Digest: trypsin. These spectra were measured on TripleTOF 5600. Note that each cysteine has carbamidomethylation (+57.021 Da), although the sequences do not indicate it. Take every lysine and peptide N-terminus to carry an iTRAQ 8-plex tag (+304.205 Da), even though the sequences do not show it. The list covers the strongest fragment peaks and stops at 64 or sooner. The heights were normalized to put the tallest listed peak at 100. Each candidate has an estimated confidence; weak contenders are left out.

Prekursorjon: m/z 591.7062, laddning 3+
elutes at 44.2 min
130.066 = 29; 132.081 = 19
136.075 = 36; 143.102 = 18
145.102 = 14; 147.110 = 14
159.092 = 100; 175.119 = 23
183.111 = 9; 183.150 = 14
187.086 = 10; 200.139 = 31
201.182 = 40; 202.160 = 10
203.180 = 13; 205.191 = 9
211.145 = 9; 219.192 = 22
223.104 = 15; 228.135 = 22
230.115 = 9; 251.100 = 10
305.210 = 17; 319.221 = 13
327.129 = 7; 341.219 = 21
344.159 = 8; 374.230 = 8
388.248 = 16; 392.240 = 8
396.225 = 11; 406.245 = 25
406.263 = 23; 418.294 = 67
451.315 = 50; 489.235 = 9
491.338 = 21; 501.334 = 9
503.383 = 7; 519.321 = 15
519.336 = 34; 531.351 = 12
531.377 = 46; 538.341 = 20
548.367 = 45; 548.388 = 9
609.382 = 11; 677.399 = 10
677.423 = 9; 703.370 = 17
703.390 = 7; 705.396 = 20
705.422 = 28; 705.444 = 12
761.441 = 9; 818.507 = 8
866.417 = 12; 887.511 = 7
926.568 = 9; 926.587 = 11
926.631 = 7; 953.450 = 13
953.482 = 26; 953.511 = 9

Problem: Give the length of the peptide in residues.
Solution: The peptide is 10 residues long.

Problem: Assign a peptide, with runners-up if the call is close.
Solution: {"IIPLGQWLPK": "99%"}

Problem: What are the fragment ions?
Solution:
- y1 +K, 451.315
- y2 +P, 548.367
- b1 +I, 418.294
- b2 +I, 531.377
- b6, 926.587
- a2, 503.383
- imm W, 159.092
- whole tag, 305.210

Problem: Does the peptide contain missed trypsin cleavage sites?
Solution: None.

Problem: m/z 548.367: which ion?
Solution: It is y2 at m/z 548.367: the last 2 residues (PK), charge 1+.